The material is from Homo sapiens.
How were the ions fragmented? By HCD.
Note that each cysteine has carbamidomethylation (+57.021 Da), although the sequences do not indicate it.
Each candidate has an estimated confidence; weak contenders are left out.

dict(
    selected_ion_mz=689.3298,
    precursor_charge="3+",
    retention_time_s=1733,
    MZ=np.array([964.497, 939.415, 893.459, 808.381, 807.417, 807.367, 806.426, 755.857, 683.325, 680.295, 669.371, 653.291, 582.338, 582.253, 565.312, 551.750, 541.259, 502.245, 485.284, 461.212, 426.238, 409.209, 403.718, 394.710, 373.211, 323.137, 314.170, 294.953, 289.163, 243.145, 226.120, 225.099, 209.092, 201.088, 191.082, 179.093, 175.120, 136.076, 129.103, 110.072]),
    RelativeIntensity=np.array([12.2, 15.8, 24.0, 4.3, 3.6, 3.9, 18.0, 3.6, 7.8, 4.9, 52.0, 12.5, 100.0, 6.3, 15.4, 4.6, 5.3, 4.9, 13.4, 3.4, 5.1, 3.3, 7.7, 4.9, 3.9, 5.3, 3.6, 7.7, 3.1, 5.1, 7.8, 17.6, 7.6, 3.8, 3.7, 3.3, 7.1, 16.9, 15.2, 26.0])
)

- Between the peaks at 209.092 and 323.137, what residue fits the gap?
  A difference of 114.045 is observed; it matches asparagine (N), residue mass 114.043.

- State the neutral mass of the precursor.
  The m/z less the proton mass (1.00728), all multiplied by 3, is 2064.968 Da.

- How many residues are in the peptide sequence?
  Residues: 19.

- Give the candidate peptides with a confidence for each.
  [-17.0265]-QPNKSDATNYASHSPPVNR (0.99)

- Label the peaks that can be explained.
  175.120 is y1, 289.163 is y2, 485.284 is y4, 243.145 is y4 2+, 582.338 is y5, 669.371 is y6, 806.426 is y7, 403.718 is y7 2+, 893.459 is y8, 964.497 is y9, 808.381 is y15 2+, 209.092 is b2, 323.137 is b3, 226.120 is b4 2+, 653.291 is b6, 939.415 is b9, 551.750 is b10 2+, 565.312 is y5-NH3, 394.710 is y7-H2O 2+, 755.857 is y14-H2O 2+, 191.082 is b2-H2O, 807.367 is b8-H2O, 461.212 is b9-H2O 2+, 683.325 is precursor-H2O 3+, 225.099 is int. SH, 110.072 is Imm-H, 136.076 is Imm-Y

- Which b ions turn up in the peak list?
  b2, b3, b4, b6, b9 and b10.